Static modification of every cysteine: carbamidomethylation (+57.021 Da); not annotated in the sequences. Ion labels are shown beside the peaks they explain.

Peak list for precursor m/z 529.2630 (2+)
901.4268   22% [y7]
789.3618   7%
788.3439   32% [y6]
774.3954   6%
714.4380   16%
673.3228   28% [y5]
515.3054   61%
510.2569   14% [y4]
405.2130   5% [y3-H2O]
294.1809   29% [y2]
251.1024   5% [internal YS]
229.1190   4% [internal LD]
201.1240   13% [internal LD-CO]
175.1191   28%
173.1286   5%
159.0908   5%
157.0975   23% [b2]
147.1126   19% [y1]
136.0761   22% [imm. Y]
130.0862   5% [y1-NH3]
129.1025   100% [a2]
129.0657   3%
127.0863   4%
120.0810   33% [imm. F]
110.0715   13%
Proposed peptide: GVLDYSEFK
Probability: 0.99
Modifications: none | Molecular formula: C49H72N10O16 | Bond coverage: 6 of 8 | Taxon: Solanum lycopersicum | Neutral mass: 1056.511 Da

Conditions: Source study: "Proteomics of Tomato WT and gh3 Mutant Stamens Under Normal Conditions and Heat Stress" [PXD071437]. This one is from Solanum lycopersicum. Conditions of this sample: strain: Micro-Tom; material: stamens from 10 mm floral buds. Digestion was done with trypsin. The peptides were measured on Q Exactive.